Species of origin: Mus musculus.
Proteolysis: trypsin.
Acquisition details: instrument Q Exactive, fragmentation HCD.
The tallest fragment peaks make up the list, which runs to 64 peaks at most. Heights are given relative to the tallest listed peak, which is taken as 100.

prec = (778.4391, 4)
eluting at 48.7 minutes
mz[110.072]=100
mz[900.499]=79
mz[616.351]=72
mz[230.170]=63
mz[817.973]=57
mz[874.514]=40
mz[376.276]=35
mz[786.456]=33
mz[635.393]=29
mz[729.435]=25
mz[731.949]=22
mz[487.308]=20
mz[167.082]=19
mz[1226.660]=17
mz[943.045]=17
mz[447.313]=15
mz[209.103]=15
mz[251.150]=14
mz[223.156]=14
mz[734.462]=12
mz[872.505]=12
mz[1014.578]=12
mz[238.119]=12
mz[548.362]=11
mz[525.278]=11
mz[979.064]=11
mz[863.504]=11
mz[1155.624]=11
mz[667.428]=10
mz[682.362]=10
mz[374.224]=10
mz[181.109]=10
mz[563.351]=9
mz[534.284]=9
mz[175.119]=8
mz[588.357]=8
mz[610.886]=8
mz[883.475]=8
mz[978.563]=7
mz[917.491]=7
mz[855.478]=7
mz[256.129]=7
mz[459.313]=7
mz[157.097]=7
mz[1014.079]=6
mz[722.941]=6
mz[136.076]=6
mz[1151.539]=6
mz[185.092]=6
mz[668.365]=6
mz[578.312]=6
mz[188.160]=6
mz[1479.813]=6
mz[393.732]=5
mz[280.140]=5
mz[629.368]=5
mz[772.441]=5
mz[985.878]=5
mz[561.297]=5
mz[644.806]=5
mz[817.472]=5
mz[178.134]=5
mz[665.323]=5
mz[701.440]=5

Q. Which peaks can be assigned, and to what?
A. 110.072 is Imm-H | 900.499 is b7+ | 616.351 is b4+ | 230.170 is whole tag | 817.973 is y11++ | 874.514 is y12++ | 376.276 is y1+ | 786.456 is b6+ | 635.393 is y4+ | 729.435 is b5+ | 731.949 is y9++ | 487.308 is b3+ | 167.082 is int(PS-H2O) | 1226.660 is b11+ | 943.045 is y13++ | 447.313 is y2+ | 209.103 is int(AH) | 251.150 is int(HL) | 223.156 is int(HL-CO) | 734.462 is y5+ | 872.505 is a7+ | 1014.578 is y15++ 13C | 238.119 is int(PSA-H2O) | 548.362 is y3+ | 979.064 is y14++ 13C | 863.504 is y6+ | 1155.624 is b10+ | 667.428 is y8++ | 682.362 is b12++ | 374.224 is b2+ | 181.109 is int(AH-CO) | 588.357 is a4+ | 610.886 is y7++ | 883.475 is b7-NH3+ | 978.563 is y14++ | 256.129 is int(PSA) | 459.313 is a3+ | 157.097 is int(PS-CO) | 1014.079 is y15++ | 722.941 is y9-H2O++ | 185.092 is int(PS) | 280.140 is int(AAH) | 701.440 is a5+

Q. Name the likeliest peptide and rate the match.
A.
1. [+229.1629]-GSLELGNPSAAHLGDELK[+229.1629]EVSTAK[+229.1629] | almost certain, 99%

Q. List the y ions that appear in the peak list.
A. y1, y2, y3, y4, y5, y6, y7, y8, y9, y11, y12, y13, y14 and y15.